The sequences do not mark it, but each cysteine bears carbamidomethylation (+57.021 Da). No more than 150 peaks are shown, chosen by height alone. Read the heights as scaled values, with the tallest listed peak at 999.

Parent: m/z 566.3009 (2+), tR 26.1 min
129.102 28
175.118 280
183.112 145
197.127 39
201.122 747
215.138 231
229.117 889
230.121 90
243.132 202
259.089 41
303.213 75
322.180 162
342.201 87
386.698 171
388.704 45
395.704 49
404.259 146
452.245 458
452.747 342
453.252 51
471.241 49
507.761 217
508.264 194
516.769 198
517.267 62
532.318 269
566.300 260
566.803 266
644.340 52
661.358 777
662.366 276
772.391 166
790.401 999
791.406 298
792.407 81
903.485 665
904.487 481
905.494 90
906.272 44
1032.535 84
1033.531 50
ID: VEIEEQTKR (99%)
PTMs: none; Protein: Prolactin (PRL, P01236); Protein's organism: Homo sapiens; Precursor neutral mass: 1130.587 Da; Stretches of unproven order: none
Assigned peaks:
y1	175.118
a2	201.122
int EI-CO	215.138
b2	229.117
b2 13C	230.121
int EI	243.132
int EE	259.089
y2	303.213
y5-H2O^2+	322.180
b3	342.201
y6-H2O^2+	386.698
y6^2+	395.704
y3	404.259
y7^2+	452.245
y7^2+ 13C	452.747
y7^2+ 13C2	453.252
b4	471.241
y8-H2O^2+	507.761
y8-H2O^2+ 13C	508.264
y8^2+	516.769
y8^2+ 13C	517.267
y4	532.318
parent^2+	566.300
parent^2+ 13C	566.803
y5-NH3	644.340
y5	661.358
y5 13C	662.366
y6-H2O	772.391
y6	790.401
y6 13C	791.406
y6 13C2	792.407
y7	903.485
y7 13C	904.487
y7 13C2	905.494
y8	1032.535
y8 13C	1033.531

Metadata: Sampled organism(s): Homo sapiens. Fragmentation by HCD.